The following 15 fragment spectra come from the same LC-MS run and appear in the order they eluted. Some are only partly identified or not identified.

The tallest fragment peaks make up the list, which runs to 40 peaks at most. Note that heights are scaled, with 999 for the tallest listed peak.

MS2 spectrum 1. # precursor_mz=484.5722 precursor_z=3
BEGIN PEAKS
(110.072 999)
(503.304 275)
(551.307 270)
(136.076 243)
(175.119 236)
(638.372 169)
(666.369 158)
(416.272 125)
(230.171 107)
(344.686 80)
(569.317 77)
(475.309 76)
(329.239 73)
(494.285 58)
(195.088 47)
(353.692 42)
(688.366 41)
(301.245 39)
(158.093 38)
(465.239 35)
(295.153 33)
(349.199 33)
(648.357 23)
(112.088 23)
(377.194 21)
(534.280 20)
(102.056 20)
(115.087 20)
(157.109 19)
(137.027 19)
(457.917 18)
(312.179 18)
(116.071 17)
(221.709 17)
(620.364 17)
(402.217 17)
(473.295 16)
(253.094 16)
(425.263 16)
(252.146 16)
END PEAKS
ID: [+229.1629]-VSSYHGS[+79.9663]LHR
Estimated probability: 0.99
Also possible: none in contention
Molecular formula: C57[13C]4H96N18[15N]O20P
Explained intensity: 90%
Protein match: Frizzled-3 (Fzd3, Q61086)
Fragment assignments:
| m/z | ion |
|---|---|
| 175.119 | y1+ |
| 312.179 | y2+ |
| 425.263 | y3+ |
| 329.239 | b1+ |
| 416.272 | b2+ |
| 503.304 | b3+ |
| 666.369 | b4+ |
| 402.217 | b5++ |
| 157.109 | y1-H2O+ |
| 158.093 | y1-NH3+ |
| 295.153 | y2-NH3+ |
| 494.285 | y4-H3PO4+ |
| 551.307 | y5-H3PO4+ |
| 688.366 | y6-H3PO4+ |
| 344.686 | y6-H3PO4++ |
| 648.357 | b4-H2O+ |
| 465.239 | b7-H3PO4++ |
| 301.245 | a1+ |
| 475.309 | a3+ |
| 638.372 | a4+ |
| 195.088 | int(HG) |
| 110.072 | imm H |
| 112.088 | imm R-NH3 |
| 136.076 | imm Y |
| 230.171 | intact tag |

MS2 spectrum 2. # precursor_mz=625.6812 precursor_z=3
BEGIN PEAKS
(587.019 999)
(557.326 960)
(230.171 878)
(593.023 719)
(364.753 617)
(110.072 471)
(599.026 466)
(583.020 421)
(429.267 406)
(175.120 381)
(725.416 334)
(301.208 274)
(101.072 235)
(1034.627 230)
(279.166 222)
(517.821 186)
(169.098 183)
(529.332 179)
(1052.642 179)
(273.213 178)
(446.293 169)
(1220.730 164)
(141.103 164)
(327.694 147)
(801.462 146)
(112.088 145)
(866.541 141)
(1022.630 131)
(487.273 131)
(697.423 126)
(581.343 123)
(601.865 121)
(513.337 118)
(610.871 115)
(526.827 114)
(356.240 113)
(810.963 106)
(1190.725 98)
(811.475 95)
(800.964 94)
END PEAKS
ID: [+229.1629]-AQQPAPASS[+79.9663]PVK[+229.1629]R
Estimated probability: 0.80
Also possible: [+229.1629]-AQQPAPAS[+79.9663]SPVK[+229.1629]R - 0.15
Protein match: Myocardin-related transcription factor A (Mrtfa, Q8K4J6)
Fragment assignments, taking the likeliest candidate:
| m/z | ion |
|---|---|
| 175.120 | y1+ |
| 364.753 | y4++ |
| 301.208 | b1+ |
| 429.267 | b2+ |
| 557.326 | b3+ |
| 725.416 | b5+ |
| 356.240 | y4-NH3++ |
| 1052.642 | y8-H3PO4+ |
| 526.827 | y8-H3PO4++ |
| 1220.730 | y10-H3PO4+ |
| 610.871 | y10-H3PO4++ |
| 273.213 | a1+ |
| 529.332 | a3+ |
| 697.423 | a5+ |
| 593.023 | precursor-H3PO4+++ |
| 141.103 | int(PA-CO) |
| 169.098 | int(PA) |
| 101.072 | imm Q |
| 112.088 | imm R-NH3 |
| 230.171 | intact tag |

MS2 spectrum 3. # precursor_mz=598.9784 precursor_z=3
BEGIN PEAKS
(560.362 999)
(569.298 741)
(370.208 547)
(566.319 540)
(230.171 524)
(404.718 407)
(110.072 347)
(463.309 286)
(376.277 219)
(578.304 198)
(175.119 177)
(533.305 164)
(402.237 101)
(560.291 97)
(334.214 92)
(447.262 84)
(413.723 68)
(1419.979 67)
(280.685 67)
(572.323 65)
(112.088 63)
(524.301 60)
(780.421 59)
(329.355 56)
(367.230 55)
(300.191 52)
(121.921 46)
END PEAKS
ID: [+229.1629]-HRTDS[+79.9663]LTDPSK[+229.1629]
Estimated probability: 0.80
Also possible: [+229.1629]-HRTDSLT[+79.9663]DPSK[+229.1629] - 0.20
Protein match: Circadian locomoter output cycles protein kaput (Clock, O08785)
Fragment assignments, taking the likeliest candidate:
| m/z | ion |
|---|---|
| 376.277 | y1+ |
| 463.309 | y2+ |
| 560.362 | y3+ |
| 280.685 | y3++ |
| 367.230 | b1+ |
| 370.208 | b4++ |
| 404.718 | b5-H3PO4++ |
| 569.298 | b8-H3PO4++ |
| 566.319 | precursor-H3PO4+++ |
| 110.072 | imm H |
| 112.088 | imm R-NH3 |
| 230.171 | intact tag |

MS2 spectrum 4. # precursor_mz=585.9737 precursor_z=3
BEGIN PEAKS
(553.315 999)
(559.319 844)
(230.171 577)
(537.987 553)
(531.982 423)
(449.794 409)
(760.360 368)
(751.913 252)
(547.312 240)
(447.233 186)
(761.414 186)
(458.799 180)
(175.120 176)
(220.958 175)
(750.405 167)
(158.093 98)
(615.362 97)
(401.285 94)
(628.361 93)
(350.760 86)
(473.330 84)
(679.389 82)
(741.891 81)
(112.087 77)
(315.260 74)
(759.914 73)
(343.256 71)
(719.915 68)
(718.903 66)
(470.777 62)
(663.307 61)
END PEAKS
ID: [+229.1629]-IK[+229.1629]ES[+79.9663]PSEQGSR
Estimated probability: 0.99
Also possible: none in contention
Molecular formula: C65[13C]8H125N18[15N]2O27P
Explained intensity: 49%
Protein match: Calmin (Clmn, Q8C5W0)
Fragment assignments:
| m/z | ion |
|---|---|
| 175.120 | y1+ |
| 447.233 | y4+ |
| 663.307 | y6+ |
| 760.360 | y7+ |
| 343.256 | b1+ |
| 350.760 | b2++ |
| 547.312 | b5++ |
| 158.093 | y1-NH3+ |
| 449.794 | b4-H3PO4++ |
| 315.260 | a1+ |
| 553.315 | precursor-H3PO4+++ |
| 112.087 | imm R-NH3 |
| 230.171 | intact tag |

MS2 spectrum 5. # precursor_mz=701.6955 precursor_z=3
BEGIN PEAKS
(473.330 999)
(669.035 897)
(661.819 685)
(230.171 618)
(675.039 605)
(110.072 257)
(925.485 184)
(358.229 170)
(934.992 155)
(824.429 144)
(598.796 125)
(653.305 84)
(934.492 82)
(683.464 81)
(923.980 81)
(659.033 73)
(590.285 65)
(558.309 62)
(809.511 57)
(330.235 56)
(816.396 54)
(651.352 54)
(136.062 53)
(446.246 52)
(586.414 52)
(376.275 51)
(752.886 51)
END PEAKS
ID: [+229.1629]-QAEEESHRGS[+79.9663]PIPK[+229.1629]
Estimated probability: 0.99
Also possible: none in contention
Molecular formula: C81[13C]8H146N23[15N]2O31P
Explained intensity: 75%
Protein match: Deoxynucleotidyltransferase terminal-interacting protein 1 (Dnttip1, Q99LB0)
Fragment assignments:
| m/z | ion |
|---|---|
| 376.275 | y1+ |
| 473.330 | y2+ |
| 586.414 | y3+ |
| 683.464 | y4+ |
| 358.229 | b1+ |
| 558.309 | b3+ |
| 816.396 | b5+ |
| 598.796 | b8++ |
| 809.511 | y6-H3PO4+ |
| 824.429 | y13-H3PO4++ |
| 590.285 | b8-NH3++ |
| 661.819 | b10-H3PO4++ |
| 330.235 | a1+ |
| 669.035 | precursor-H3PO4+++ |
| 110.072 | imm H |
| 230.171 | intact tag |

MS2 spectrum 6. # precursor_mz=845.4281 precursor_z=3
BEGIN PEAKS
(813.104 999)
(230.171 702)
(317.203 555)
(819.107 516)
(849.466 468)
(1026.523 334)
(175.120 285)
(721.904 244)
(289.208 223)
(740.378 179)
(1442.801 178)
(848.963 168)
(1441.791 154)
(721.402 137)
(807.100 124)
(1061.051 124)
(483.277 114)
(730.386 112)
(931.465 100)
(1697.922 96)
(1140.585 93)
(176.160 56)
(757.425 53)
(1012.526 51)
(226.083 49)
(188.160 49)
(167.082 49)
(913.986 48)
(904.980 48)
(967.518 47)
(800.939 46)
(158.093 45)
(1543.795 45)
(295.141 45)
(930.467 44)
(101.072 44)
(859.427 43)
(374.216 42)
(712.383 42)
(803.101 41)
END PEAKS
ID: [+229.1629]-SPS[+79.9663]QEPSAPGK[+229.1629]AEAVGEQAR
Estimated probability: 0.98
Also possible: none in contention
Molecular formula: C98[13C]8H175N28[15N]2O39P
Explained intensity: 47%
Protein match: Eukaryotic translation initiation factor 3 subunit B (Eif3b, Q8JZQ9)
Fragment assignments:
| m/z | ion |
|---|---|
| 175.120 | y1+ |
| 374.216 | y3+ |
| 730.386 | y7+ |
| 859.427 | y8+ |
| 930.467 | y9+ |
| 1441.791 | y12+ |
| 721.402 | y12++ |
| 848.963 | y15++ |
| 317.203 | b1+ |
| 158.093 | y1-NH3+ |
| 712.383 | y7-H2O+ |
| 904.980 | y16-NH3++ |
| 483.277 | b3-H3PO4+ |
| 740.378 | b5-H3PO4+ |
| 967.518 | b16-H3PO4++ |
| 289.208 | a1+ |
| 101.072 | imm Q |
| 230.171 | intact tag |
| 1442.801 | y12+ M+1 |

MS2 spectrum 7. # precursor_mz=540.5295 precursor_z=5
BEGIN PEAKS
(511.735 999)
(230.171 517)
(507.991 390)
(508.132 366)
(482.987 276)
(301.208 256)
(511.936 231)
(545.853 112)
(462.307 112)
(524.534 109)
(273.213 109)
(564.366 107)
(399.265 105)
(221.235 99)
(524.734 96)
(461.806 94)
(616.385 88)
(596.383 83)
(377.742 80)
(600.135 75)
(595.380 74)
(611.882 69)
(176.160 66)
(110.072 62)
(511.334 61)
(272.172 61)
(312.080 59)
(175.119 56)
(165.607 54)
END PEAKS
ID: [+229.1629]-APPAK[+229.1629]PK[+229.1629]S[+79.9663]PLM[+15.9949]PAK[+229.1629]PR
Estimated probability: 0.90
Also possible: none in contention
Molecular formula: C109[13C]16H213N26[15N]4O30PS
Explained intensity: 25%
Protein match: Myelin-associated oligodendrocyte basic protein (Mobp, Q9D2P8)
Fragment assignments:
| m/z | ion |
|---|---|
| 175.119 | y1+ |
| 272.172 | y2+ |
| 399.265 | y5++ |
| 301.208 | b1+ |
| 462.307 | b5++ |
| 273.213 | a1+ |
| 230.171 | intact tag |

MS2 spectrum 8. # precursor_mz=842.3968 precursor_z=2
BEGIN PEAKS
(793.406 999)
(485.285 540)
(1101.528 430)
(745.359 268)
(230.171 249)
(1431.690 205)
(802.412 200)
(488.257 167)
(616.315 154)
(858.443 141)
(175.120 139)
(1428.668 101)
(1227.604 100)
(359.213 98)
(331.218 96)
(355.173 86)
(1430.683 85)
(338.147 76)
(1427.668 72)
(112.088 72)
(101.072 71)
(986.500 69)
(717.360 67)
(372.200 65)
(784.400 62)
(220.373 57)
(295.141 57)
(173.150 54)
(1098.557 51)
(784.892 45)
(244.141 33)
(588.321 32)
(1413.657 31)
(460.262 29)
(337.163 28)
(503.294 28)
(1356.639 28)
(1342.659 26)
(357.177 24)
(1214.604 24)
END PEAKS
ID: [+229.1629]-EEQELQDIQS[+79.9663]R
Estimated probability: 0.99
Also possible: none in contention
Molecular formula: C63[13C]4H112N18[15N]O29P
Explained intensity: 76%
Protein match: Neuronal membrane glycoprotein M6-b (Gpm6b, P35803)
Fragment assignments:
| m/z | ion |
|---|---|
| 175.120 | y1+ |
| 359.213 | b1+ |
| 488.257 | b2+ |
| 616.315 | b3+ |
| 745.359 | b4+ |
| 858.443 | b5+ |
| 986.500 | b6+ |
| 1101.528 | b7+ |
| 1214.604 | b8+ |
| 1342.659 | b9+ |
| 244.141 | y2-H3PO4+ |
| 372.200 | y3-H3PO4+ |
| 485.285 | y4-H3PO4+ |
| 1098.557 | y9-H3PO4+ |
| 1227.604 | y10-H3PO4+ |
| 331.218 | a1+ |
| 460.262 | a2+ |
| 588.321 | a3+ |
| 717.360 | a4+ |
| 793.406 | precursor-H3PO4++ |
| 357.177 | int(LQD) |
| 101.072 | imm Q |
| 112.088 | imm R-NH3 |
| 230.171 | intact tag |

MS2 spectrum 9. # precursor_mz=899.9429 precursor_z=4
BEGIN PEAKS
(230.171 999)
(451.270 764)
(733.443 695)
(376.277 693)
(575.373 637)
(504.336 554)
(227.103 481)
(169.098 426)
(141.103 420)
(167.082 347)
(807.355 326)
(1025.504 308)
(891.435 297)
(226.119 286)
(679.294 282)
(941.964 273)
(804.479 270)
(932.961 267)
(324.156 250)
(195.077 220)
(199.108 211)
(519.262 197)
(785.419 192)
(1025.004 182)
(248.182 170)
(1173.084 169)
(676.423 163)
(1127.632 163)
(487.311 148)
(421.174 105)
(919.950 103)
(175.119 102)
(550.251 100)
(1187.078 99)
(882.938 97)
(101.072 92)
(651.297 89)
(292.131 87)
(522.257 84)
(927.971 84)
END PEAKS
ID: [+229.1629]-DSSC[+57.0215]QTSNSVEK[+229.1629]TPS[+79.9663]PPEPEPAGTAQK[+229.1629]
Estimated probability: 0.45
Also possible: [+229.1629]-DSSC[+57.0215]QTSNSVEK[+229.1629]T[+79.9663]PSPPEPEPAGTAQK[+229.1629] - 0.25; [+229.1629]-DSSC[+57.0215]QTS[+79.9663]NSVEK[+229.1629]TPSPPEPEPAGTAQK[+229.1629] - 0.10; [+229.1629]-DSSC[+57.0215]QT[+79.9663]SNSVEK[+229.1629]TPSPPEPEPAGTAQK[+229.1629] - 0.10
Protein match: Breast carcinoma-amplified sequence 1 homolog (Bcas1, Q80YN3)
Fragment assignments, taking the likeliest candidate:
| m/z | ion |
|---|---|
| 376.277 | y1+ |
| 504.336 | y2+ |
| 575.373 | y3+ |
| 676.423 | y4+ |
| 733.443 | y5+ |
| 804.479 | y6+ |
| 451.270 | y7++ |
| 1127.632 | y9+ |
| 519.262 | b3+ |
| 679.294 | b4+ |
| 807.355 | b5+ |
| 891.435 | b12++ |
| 941.964 | b13++ |
| 487.311 | y2-NH3+ |
| 882.938 | b12-NH3++ |
| 932.961 | b13-H2O++ |
| 1025.004 | b15-H3PO4++ |
| 651.297 | a4+ |
| 141.103 | int(PA-CO) |
| 169.098 | int(PA) |
| 199.108 | int(TP) |
| 226.119 | int(PAG) |
| 227.103 | int(PE) |
| 324.156 | int(PPE) |
| 550.251 | int(PPEPE) |
| 101.072 | imm Q |
| 230.171 | intact tag |
| 1025.504 | b15-H3PO4++ M+1 |

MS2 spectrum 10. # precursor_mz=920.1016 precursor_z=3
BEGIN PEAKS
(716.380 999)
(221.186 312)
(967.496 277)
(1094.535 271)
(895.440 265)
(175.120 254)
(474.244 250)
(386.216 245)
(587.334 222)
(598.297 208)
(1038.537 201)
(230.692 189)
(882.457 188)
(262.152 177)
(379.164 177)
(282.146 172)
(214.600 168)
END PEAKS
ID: [+229.1629]-AGTQEPS[+79.9663]PDPTTASAAAAQVPDGGPR
Estimated probability: 0.85
Also possible: none in contention
Molecular formula: C109[13C]4H182N32[15N]O45P
Explained intensity: 63%
Protein match: non-specific serine/threonine protein kinase (Wnk2, E9QM73)
Fragment assignments:
| m/z | ion |
|---|---|
| 175.120 | y1+ |
| 386.216 | y4+ |
| 598.297 | y6+ |
| 967.496 | y10+ |
| 1038.537 | y11+ |
| 587.334 | b4+ |
| 716.380 | b5+ |
| 882.457 | b7-H3PO4+ |
| 1094.535 | b9-H3PO4+ |

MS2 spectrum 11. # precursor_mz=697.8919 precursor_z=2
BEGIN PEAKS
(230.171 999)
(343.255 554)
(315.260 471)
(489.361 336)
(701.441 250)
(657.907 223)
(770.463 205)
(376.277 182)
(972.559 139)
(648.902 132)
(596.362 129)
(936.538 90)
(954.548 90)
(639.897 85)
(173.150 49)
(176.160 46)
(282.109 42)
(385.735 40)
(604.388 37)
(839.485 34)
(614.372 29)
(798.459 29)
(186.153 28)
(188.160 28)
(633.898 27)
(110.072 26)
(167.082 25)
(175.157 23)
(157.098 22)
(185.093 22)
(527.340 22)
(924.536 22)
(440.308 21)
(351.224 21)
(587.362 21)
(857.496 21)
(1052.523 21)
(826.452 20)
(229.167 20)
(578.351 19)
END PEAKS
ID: [+229.1629]-IPSS[+79.9663]PDLK[+229.1629]
Estimated probability: 0.99
Also possible: none in contention
Molecular formula: C54[13C]8H106N11[15N]2O20P
Explained intensity: 79%
Protein match: Potassium voltage-gated channel subfamily A member 2 (Kcna2, P63141)
Fragment assignments:
| m/z | ion |
|---|---|
| 376.277 | y1+ |
| 489.361 | y2+ |
| 604.388 | y3+ |
| 701.441 | y4+ |
| 351.224 | y4++ |
| 1052.523 | y7+ |
| 343.255 | b1+ |
| 440.308 | b2+ |
| 527.340 | b3+ |
| 587.362 | y3-NH3+ |
| 770.463 | y5-H3PO4+ |
| 385.735 | y5-H3PO4++ |
| 857.496 | y6-H3PO4+ |
| 954.548 | y7-H3PO4+ |
| 596.362 | b4-H3PO4+ |
| 315.260 | a1+ |
| 648.902 | precursor-H3PO4++ |
| 157.098 | int(PS-CO) |
| 167.082 | int(PS-H2O) |
| 185.093 | int(PS) |
| 230.171 | intact tag |

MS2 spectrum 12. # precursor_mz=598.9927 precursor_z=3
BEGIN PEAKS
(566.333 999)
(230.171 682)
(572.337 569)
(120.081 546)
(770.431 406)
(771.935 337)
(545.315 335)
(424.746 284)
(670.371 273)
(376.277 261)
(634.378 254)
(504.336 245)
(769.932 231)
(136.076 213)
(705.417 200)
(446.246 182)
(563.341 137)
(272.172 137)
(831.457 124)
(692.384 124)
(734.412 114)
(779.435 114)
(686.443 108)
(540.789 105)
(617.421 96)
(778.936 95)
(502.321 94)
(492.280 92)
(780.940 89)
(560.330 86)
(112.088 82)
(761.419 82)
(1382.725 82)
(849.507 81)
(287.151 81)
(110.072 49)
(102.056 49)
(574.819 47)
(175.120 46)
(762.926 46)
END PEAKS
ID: [+229.1629]-SEVFRYS[+79.9663]LQK[+229.1629]
Estimated probability: 0.99
Also possible: none in contention
Molecular formula: C73[13C]8H130N17[15N]2O24P
Explained intensity: 55%
Protein match: Neuronatin (Nnat, Q61979)
Fragment assignments:
| m/z | ion |
|---|---|
| 376.277 | y1+ |
| 504.336 | y2+ |
| 617.421 | y3+ |
| 446.246 | b2+ |
| 545.315 | b3+ |
| 692.384 | b4+ |
| 424.746 | b5++ |
| 686.443 | y4-H3PO4+ |
| 849.507 | y5-H3PO4+ |
| 831.457 | b5-NH3+ |
| 540.789 | b7-H3PO4++ |
| 566.333 | precursor-H3PO4+++ |
| 102.056 | imm E |
| 112.088 | imm R-NH3 |
| 120.081 | imm F |
| 136.076 | imm Y |
| 230.171 | intact tag |

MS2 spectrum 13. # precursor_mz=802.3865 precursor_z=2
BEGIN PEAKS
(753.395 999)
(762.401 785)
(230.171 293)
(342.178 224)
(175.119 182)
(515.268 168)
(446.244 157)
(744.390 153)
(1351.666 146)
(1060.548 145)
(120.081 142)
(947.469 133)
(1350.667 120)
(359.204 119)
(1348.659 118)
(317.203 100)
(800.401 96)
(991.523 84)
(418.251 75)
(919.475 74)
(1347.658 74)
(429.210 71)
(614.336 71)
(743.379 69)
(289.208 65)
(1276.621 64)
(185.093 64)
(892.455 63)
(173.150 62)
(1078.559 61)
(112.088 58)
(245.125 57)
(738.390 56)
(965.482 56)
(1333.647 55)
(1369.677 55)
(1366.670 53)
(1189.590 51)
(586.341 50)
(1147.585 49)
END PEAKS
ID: [+229.1629]-SES[+79.9663]VEGFLSPSR
Estimated probability: 0.95
Also possible: none in contention
Molecular formula: C63[13C]4H108N16[15N]O26P
Explained intensity: 64%
Protein match: Calmodulin-regulated spectrin-associated protein 2 (Camsap2, Q8C1B1)
Fragment assignments:
| m/z | ion |
|---|---|
| 175.119 | y1+ |
| 359.204 | y3+ |
| 892.455 | y8+ |
| 991.523 | y9+ |
| 317.203 | b1+ |
| 446.244 | b2+ |
| 245.125 | y2-NH3+ |
| 342.178 | y3-NH3+ |
| 429.210 | y4-NH3+ |
| 1189.590 | y11-H3PO4+ |
| 515.268 | b3-H3PO4+ |
| 614.336 | b4-H3PO4+ |
| 743.379 | b5-H3PO4+ |
| 800.401 | b6-H3PO4+ |
| 947.469 | b7-H3PO4+ |
| 1060.548 | b8-H3PO4+ |
| 1147.585 | b9-H3PO4+ |
| 289.208 | a1+ |
| 418.251 | a2+ |
| 753.395 | precursor-H3PO4++ |
| 185.093 | int(SP) |
| 112.088 | imm R-NH3 |
| 120.081 | imm F |
| 230.171 | intact tag |

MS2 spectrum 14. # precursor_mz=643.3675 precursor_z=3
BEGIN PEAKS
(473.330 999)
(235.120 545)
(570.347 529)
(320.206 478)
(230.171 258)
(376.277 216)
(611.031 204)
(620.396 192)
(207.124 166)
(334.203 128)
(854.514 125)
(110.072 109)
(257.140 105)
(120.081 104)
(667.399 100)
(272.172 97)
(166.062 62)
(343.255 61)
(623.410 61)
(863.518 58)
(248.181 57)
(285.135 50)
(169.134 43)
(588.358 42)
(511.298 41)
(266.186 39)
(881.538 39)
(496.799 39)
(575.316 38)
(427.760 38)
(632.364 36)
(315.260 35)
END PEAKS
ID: [+229.1629]-LTGS[+79.9663]PPVLPHFPK[+229.1629]
Estimated probability: 0.95
Also possible: [+229.1629]-LT[+79.9663]GSPPVLPHFPK[+229.1629] - 0.05
Molecular formula: C83[13C]8H145N18[15N]2O23P
Explained intensity: 72%
Protein match: GRB2-associated and regulator of MAPK protein 2 (Garem2, Q6PAJ3)
Fragment assignments, taking the likeliest candidate:
| m/z | ion |
|---|---|
| 376.277 | y1+ |
| 473.330 | y2+ |
| 620.396 | y3+ |
| 854.514 | y5+ |
| 427.760 | y5++ |
| 343.255 | b1+ |
| 570.347 | b4-H3PO4+ |
| 667.399 | b5-H3PO4+ |
| 863.518 | b7-H3PO4+ |
| 315.260 | a1+ |
| 207.124 | int(PH-CO) |
| 235.120 | int(PH) |
| 257.140 | int(HF-CO) |
| 285.135 | int(HF) |
| 110.072 | imm H |
| 120.081 | imm F |
| 230.171 | intact tag |

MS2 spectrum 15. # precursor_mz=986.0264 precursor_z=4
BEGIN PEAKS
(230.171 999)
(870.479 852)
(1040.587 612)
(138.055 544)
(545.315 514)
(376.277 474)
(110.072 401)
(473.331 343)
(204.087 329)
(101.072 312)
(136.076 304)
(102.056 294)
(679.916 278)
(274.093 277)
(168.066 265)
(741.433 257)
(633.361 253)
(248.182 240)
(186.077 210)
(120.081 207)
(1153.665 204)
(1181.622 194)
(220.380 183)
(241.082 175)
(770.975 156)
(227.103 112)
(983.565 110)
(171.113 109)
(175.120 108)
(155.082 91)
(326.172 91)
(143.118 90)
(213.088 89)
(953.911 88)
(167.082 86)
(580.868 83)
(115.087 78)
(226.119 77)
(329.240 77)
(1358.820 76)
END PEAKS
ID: [+229.1629]-VSEPVEIGIQVTPDEDDHLLS[+79.9663]PTK[+229.1629]GIC[+57.0215]PK[+229.1629]
Estimated probability: 0.90
Also possible: [+229.1629]-VSEPVEIGIQVT[+79.9663]PDEDDHLLSPTK[+229.1629]GIC[+57.0215]PK[+229.1629] - 0.05
Molecular formula: C162[13C]12H286N38[15N]3O57PS
Explained intensity: 68%
Protein match: B-cell lymphoma/leukemia 11B (Bcl11b, Q99PV8)
Fragment assignments, taking the likeliest candidate:
| m/z | ion |
|---|---|
| 376.277 | y1+ |
| 473.331 | y2+ |
| 633.361 | y3+ |
| 580.868 | y6++ |
| 1358.820 | y8+ |
| 679.916 | y8++ |
| 329.240 | b1+ |
| 545.315 | b3+ |
| 741.433 | b5+ |
| 870.479 | b6+ |
| 983.565 | b7+ |
| 1040.587 | b8+ |
| 1153.665 | b9+ |
| 770.975 | y10-H3PO4++ |
| 1181.622 | y17-H3PO4++ |
| 143.118 | int(IG-CO) |
| 171.113 | int(IG) |
| 213.088 | int(PD) |
| 227.103 | int(EP) |
| 326.172 | int(EPV) |
| 101.072 | imm Q |
| 102.056 | imm E |
| 110.072 | imm H |
| 230.171 | intact tag |

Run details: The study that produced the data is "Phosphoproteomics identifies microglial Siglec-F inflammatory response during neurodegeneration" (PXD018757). The origin of the sample is Mus musculus. Experimental condition: method: TMT labelled, phosphopeptide enrichment, LC-MS/MS. Proteolysis was carried out with trypsin. MS/MS fragmentation: HCD.